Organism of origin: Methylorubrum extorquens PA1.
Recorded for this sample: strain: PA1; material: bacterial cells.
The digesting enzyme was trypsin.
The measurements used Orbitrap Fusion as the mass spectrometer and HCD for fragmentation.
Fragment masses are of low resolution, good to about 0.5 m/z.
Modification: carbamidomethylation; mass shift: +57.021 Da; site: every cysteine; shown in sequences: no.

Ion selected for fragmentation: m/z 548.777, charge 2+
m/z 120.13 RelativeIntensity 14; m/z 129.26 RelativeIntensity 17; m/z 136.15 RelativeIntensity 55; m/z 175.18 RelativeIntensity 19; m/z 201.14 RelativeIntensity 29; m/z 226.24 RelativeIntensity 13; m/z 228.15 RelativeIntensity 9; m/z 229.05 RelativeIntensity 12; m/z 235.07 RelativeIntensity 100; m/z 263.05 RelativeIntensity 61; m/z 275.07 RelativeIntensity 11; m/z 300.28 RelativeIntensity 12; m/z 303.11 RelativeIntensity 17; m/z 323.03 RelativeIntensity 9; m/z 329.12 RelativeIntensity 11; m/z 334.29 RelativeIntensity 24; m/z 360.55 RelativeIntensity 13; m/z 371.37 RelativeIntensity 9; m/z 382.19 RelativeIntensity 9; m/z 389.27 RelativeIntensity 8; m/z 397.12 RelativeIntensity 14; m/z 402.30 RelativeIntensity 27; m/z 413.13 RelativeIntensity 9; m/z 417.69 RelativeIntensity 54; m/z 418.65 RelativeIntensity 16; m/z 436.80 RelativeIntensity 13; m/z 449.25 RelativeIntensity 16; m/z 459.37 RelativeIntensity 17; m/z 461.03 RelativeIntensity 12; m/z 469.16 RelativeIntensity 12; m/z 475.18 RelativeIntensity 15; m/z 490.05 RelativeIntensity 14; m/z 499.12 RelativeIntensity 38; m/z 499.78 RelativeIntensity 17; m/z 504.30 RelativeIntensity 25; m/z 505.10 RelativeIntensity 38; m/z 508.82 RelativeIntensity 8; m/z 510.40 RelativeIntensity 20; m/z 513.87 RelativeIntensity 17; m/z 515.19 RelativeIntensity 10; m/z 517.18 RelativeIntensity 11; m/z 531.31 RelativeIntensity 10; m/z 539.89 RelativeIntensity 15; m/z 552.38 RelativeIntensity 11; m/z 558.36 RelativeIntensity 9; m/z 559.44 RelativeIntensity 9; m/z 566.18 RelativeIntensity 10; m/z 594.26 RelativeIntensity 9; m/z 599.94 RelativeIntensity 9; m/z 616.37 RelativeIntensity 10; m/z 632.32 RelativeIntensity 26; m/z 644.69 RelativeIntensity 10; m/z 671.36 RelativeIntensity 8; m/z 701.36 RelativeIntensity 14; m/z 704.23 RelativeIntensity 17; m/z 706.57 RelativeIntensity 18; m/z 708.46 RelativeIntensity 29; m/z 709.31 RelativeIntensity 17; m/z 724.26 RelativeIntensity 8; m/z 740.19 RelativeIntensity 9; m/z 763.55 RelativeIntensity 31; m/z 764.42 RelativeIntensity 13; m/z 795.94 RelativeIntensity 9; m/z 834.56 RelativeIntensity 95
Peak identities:
y2 303.11
y3 402.30
y4 517.18
y5 632.32
y6 763.55
y7 834.56
y7++ 417.69
y8++ 499.12
b2 263.05
b3 334.29
a2 235.07
p-H2O++ 539.89
imm Y 136.15
y6 13C 764.42
Leading candidate: VYAMDDVRK [99%]
PTMs: none; Elemental formula: C47H77N13O15S; Theoretical neutral mass: 1095.5383 Da; Explained intensity: 45%; Measured neutral mass: 1095.539 Da; Order taken from the database: R8-K9